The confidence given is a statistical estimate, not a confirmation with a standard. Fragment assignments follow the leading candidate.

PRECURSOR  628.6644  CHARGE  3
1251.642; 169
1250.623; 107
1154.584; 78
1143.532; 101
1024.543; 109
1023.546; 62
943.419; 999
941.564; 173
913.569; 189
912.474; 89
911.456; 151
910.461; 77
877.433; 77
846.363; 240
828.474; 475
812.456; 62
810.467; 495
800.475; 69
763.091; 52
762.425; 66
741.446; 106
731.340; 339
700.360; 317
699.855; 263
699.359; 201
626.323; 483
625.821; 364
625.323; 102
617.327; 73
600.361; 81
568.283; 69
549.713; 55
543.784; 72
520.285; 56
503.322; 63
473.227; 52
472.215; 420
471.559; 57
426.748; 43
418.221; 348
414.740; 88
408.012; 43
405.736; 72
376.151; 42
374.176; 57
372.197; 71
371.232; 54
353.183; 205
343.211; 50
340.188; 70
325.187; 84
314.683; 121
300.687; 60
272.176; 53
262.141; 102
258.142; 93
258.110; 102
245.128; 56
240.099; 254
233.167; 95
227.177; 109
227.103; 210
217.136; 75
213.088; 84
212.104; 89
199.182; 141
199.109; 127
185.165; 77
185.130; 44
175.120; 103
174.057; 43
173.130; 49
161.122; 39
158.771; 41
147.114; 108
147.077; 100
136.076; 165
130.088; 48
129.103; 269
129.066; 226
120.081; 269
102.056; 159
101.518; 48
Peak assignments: 175.120 -> y1; 568.283 -> y4; 731.340 -> y5; 846.363 -> y6; 943.419 -> y7; 472.215 -> y7++; 1143.532 -> y9; 418.221 -> b3; 258.142 -> b4++; 314.683 -> b5++; 741.446 -> b6; 828.474 -> b7; 414.740 -> b7++; 941.564 -> b8; 810.467 -> b7-H2O; 405.736 -> b7-H2O++; 913.569 -> a8; 325.187 -> int NPL; 376.151 -> int PDY; 102.056 -> E immonium; 120.081 -> F immonium; 136.076 -> Y immonium
Proposed peptides:
- RFNPLLSIPDYEYTR (confident)
Chemical formula: C87H130N22O25 | Calculated monoisotopic mass: 1882.9577 Da | Share of listed intensity explained: 44% | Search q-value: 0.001

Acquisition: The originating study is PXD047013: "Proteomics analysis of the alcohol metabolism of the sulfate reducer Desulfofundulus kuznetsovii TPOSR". The sample was sourced from Desulfofundulus sp. TPOSR. Conditions of this sample: strain: TPOSR (DSM 110707); genome: GCF_011393055.1; material: cells; treatment: lactate (20 mM) as electron donor; time: mid-exponential phase. The proteins underwent trypsin digestion. Instrument: Orbitrap Exploris 480, HCD.